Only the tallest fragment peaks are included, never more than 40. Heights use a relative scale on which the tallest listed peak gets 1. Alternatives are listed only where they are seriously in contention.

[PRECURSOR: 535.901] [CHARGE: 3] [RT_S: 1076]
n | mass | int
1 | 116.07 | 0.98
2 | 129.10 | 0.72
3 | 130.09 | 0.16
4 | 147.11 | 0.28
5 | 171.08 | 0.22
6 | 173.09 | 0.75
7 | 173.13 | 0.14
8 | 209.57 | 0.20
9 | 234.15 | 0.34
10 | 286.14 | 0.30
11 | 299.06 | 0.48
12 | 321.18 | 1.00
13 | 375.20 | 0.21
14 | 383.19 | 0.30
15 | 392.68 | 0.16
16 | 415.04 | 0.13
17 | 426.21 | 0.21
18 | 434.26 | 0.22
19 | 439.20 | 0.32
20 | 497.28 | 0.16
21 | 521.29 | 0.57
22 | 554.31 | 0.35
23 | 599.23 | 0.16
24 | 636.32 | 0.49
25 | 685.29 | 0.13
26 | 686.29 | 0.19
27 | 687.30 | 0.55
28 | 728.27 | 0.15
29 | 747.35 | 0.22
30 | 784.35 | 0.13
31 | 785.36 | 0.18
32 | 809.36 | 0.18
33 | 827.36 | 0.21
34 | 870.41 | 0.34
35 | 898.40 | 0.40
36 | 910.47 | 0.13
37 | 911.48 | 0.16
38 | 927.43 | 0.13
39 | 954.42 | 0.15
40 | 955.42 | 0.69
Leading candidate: KYM(ox)C(cam)ENQDSISSK
Estimated confidence: secure
Modified residues: oxidation on M3 and carbamidomethylation on C4
Theoretical neutral mass: 1604.6811 Da
Matched intensity: 37%
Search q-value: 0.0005
Neutral mass: 1604.681 Da
Cleavage: one end was not made by the enzyme
Residues whose order the peaks leave open: K1-M3, E5-Q7
Peak labels: y1-H2O+ = 129.10; y1-NH3+ = 130.09; y1+ = 147.11; y2+ = 234.15; y3+ = 321.18; b3-CH4SO+ = 375.20; y4+ = 434.26; b3+ = 439.20; y5+ = 521.29; b4+ = 599.23; y6+ = 636.32; y7-NH3+ = 747.35

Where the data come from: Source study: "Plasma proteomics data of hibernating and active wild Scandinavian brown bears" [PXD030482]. Sample: Ursus arctos arctos. Experimental condition: material: blood plasma (EDTA); extract: 50K MWCO filter permeate. Protein digestion was performed with trypsin. Acquired on Q Exactive HF with HCD.